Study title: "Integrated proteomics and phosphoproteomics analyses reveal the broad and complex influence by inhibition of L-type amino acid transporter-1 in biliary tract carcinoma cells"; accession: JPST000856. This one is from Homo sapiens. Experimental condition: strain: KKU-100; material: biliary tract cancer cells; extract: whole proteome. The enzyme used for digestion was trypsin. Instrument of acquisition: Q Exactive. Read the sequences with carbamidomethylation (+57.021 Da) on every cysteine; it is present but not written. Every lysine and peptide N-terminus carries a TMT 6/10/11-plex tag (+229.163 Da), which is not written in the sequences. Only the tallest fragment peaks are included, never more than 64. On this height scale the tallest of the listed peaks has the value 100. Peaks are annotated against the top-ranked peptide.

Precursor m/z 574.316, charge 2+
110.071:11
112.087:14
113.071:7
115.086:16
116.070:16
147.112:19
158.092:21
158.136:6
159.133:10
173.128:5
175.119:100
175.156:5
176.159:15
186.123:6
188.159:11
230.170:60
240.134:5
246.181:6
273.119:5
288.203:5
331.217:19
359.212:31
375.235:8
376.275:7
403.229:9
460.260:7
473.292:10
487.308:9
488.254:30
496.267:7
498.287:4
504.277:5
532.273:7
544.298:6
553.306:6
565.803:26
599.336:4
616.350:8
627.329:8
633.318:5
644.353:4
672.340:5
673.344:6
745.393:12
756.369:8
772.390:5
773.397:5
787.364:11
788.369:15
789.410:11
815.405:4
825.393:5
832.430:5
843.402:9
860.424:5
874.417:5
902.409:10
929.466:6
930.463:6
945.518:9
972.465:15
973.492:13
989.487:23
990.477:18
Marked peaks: imm(R-NH3) at 112.09; y1-NH3 at 158.09; y1 at 175.12; whole tag at 230.17; y2 at 288.20; a1 at 331.22; b1 at 359.21; y3 at 375.24; b2-NH3 at 498.29; y4 at 504.28; precursor-NH3^2+ at 565.80; b3-NH3 at 627.33; y5 at 633.32; b3 at 644.35; b4-NH3 at 756.37; y6-NH3 at 772.39; b4 at 773.40; a5 at 832.43; b5-NH3 at 843.40; b5 at 860.42
Top hit: EREESLR
Probability correct: 99%
Share of listed intensity explained: 45%
Backbone bonds with an ion: 6 of 6
Precursor neutral mass: 1146.617 Da
Order taken from the database: none